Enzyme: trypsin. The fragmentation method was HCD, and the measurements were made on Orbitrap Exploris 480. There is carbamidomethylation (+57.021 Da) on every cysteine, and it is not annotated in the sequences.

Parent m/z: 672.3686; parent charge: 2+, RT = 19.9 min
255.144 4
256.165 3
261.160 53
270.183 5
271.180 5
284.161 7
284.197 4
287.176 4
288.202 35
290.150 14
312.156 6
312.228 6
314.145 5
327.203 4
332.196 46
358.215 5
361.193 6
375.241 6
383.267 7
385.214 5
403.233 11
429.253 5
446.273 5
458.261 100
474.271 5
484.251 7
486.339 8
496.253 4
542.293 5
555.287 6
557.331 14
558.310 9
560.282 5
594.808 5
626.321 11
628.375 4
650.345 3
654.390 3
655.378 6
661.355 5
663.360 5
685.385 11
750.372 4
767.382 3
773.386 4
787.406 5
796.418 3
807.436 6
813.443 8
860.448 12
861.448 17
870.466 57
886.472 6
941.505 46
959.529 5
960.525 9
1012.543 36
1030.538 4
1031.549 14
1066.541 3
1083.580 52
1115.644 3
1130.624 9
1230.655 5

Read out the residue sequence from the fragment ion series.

The precursor appears at m/z 672.3686 with charge 2+; its neutral mass is 1342.723 Da.

Reading the y ions from the C-terminus, with water plus a proton (19.018) as the start:
y ion 458.261: +439.243 = a gap, left open
y ion 557.331: +99.070 = V
y ion 685.385: +128.054 = Q
y ion 813.443: +128.058 = Q
y ion 870.466: +57.023 = G
y ion 941.505: +71.039 = A
y ion 1012.543: +71.038 = A
y ion 1083.580: +71.037 = A
y ion 1230.655: +147.075 = F
How far from the last y ion to MH+? 113.07 = L/I

b fragments, read from the N-terminus, starting with one proton (1.007):
b2 261.160: +260.153 = a mass that would fit F + L/I
b3 332.196: +71.036 = A
b4 403.233: +71.037 = A
b5 474.271: +71.038 = A
b ion 787.406: +313.135 = a gap, left open
b ion 886.472: +99.066 = V
What remains between the final b ion and the whole peptide (MH+, less water)? 439.25 = a gap, left open

Combined: LFAAAGQQV{439.243}. These steps give only the mass of each gap. Read L as L or I.

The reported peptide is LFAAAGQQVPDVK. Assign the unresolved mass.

Gap 439.243 -> PDVK (439.243)
Whole peptide: calculated 1342.725 Da, measured 1342.723.

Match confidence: very high
Peak labels: y4 at 458.26, y5 at 557.33, y6 at 685.39, y7 at 813.44, y8 at 870.47, y9 at 941.51, y10 at 1012.54, y11 at 1083.58, y11(2+) at 542.29, y12 at 1230.66, b2 at 261.16, b3 at 332.20, b4 at 403.23, b5 at 474.27, b8 at 787.41, b9 at 886.47, y7-17 at 796.42, y11-17 at 1066.54, a4 at 375.24, a5 at 446.27, parent-18(2+) at 663.36, int(FAA) at 290.15, int(VPD) at 312.16, int(GQQ) at 314.15
Another precursor seems to contribute: VLVAVAQGDLTQK (2+, m/z 671.39): b3 at 312.23, b4 at 383.27, y6 at 661.36, y8 at 860.45